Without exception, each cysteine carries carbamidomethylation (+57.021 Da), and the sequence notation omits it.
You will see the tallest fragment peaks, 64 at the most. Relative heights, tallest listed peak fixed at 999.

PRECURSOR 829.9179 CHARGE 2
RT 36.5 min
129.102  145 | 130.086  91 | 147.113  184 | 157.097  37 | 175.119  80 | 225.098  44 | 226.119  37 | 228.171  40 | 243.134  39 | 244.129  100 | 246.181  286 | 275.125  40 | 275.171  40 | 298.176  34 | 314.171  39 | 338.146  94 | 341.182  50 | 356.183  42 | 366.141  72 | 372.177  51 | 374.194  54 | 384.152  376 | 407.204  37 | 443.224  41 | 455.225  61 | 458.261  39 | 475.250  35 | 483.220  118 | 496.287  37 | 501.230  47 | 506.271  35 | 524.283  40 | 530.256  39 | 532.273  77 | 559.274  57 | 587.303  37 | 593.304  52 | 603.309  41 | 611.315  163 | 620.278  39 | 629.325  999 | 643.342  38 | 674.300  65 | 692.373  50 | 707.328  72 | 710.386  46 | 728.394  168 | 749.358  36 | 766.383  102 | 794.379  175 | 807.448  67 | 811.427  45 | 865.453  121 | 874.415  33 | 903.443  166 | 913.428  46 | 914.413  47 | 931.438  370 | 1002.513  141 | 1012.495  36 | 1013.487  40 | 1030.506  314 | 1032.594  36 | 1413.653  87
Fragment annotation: 147.113 [y1] | 246.181 [y2] | 475.250 [y5] | 532.273 [y6] | 629.325 [y7] | 728.394 [y8] | 865.453 [y9] | 1002.513 [y10] | 157.097 [b2] | 244.129 [b3] | 794.379 [b8] | 931.438 [b9] | 1030.506 [b10] | 1413.653 [b15] | 707.328 [b15^2+] | 130.086 [y1-NH3] | 228.171 [y2-H2O] | 356.183 [y8-NH3^2+] | 226.119 [b3-H2O] | 913.428 [b9-H2O] | 914.413 [b9-NH3] | 1012.495 [b10-H2O] | 1013.487 [b10-NH3] | 129.102 [a2] | 766.383 [a8] | 903.443 [a9] | 275.125 [int HH] | 374.194 [int HHV] | 384.152 [int PGGGN[+0.9840]] | 483.220 [int PGGGN[+0.9840]V]
Assignment: VGSLDNAHHVPGGGN[+0.9840]VK
Match probability: 0.99
Other contenders: none close
PTMs: deamidation on N15
Chemical formula: C70H111N23O24
Precursor error: +2.4 ppm
Share of listed intensity explained: 73%
Backbone bonds with an ion: 10 of 16
Protein's organism: Homo sapiens
Measured neutral mass: 1657.821 Da

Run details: The sample comes from Homo sapiens. Sample details: clinical group: histologically normal; time: fetal; material: brain; extract: basic reversed-phase peptide fractionation; method: basic reversed-phase fractionation, LTQ Orbitrap Elite; fraction: 20. Cleavage enzyme: trypsin. Ions fragmented via HCD.